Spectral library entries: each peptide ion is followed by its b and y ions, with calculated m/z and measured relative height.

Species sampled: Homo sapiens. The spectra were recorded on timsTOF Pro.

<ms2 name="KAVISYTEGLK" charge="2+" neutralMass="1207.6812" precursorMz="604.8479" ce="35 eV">
<mz>299.208 317.218 412.292 446.261 547.309 710.372 763.435 797.404 892.477 910.488 1009.556 1062.583 1080.594</mz>
<intensity>56 47 43 68 100 72 49 98 42 81 33 42 19</intensity>
<assignment>"b3" "y3" "b4" "y4" "y5" "y6" "b7" "y7" "b8" "y8" "y9" "b10" "y10"</assignment>
</ms2>

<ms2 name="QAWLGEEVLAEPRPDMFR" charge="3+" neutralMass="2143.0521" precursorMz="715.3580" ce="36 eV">
<mz>386.182 453.228 459.734 559.774 568.255 665.308 730.372 794.893 821.409 823.404 879.946 918.461 972.985 1008.504</mz>
<intensity>69 53 100 65 32 84 59 70 37 96 47 43 56 58</intensity>
<assignment>"b3" "y3" "y7^2" "y9^2" "y4" "y5" "y12^2" "y13^2" "y6" "y14^2" "y15^2" "y7" "y16^2" "y17^2"</assignment>
</ms2>

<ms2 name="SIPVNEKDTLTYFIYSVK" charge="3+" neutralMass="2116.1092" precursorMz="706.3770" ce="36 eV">
<mz>246.181 333.213 496.277 510.774 511.287 609.361 640.330 756.429 860.943 910.477 919.492 959.004 984.500 1015.546 1020.540 1133.624 1349.699 1477.794</mz>
<intensity>42 34 100 52 31 38 53 47 49 39 48 43 34 45 57 23 6 40</intensity>
<assignment>"y2" "y3" "y4" "y8^2" "b5" "y5" "b6" "y6" "y14^2" "y15^2" "y7" "y16^2" "b9" "y17^2" "y8" "y9" "y11" "y12"</assignment>
</ms2>

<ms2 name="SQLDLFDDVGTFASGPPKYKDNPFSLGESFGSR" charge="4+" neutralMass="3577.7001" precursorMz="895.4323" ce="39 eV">
<mz>329.182 557.293 592.291 819.388 852.421 1085.532 1086.521 1183.574</mz>
<intensity>71 75 25 70 60 78 74 100</intensity>
<assignment>"b3" "b5" "y11^2" "b7" "y8" "y20^2" "y10" "y11"</assignment>
</ms2>

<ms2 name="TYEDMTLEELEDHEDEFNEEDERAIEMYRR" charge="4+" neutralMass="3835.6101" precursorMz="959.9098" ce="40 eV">
<mz>394.161 509.188 640.228 741.276 868.354 983.403 1112.445</mz>
<intensity>43 49 42 58 9 92 100</intensity>
<assignment>"b3" "b4" "b5" "b6" "b14^2" "b8" "b9"</assignment>
</ms2>

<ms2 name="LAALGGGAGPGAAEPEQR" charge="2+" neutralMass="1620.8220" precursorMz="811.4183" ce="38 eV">
<mz>432.220 529.273 540.314 611.351 658.315 729.353 800.390 893.484 954.464 1011.485 1082.522 1093.564 1139.544 1190.616 1196.565 1253.587</mz>
<intensity>42 57 36 46 100 41 18 18 29 33 23 20 32 28 25 33</intensity>
<assignment>"y3" "y4" "b7" "b8" "y5" "y6" "y7" "b12" "y9" "y10" "y11" "b14" "y12" "b15" "y13" "y14"</assignment>
</ms2>

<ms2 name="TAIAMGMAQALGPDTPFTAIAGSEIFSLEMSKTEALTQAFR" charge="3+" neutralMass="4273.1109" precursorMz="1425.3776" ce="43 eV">
<mz>747.353 875.411 946.448 1059.533 1116.554</mz>
<intensity>100 55 67 85 100</intensity>
<assignment>"b8" "b9" "b10" "b11" "b12"</assignment>
</ms2>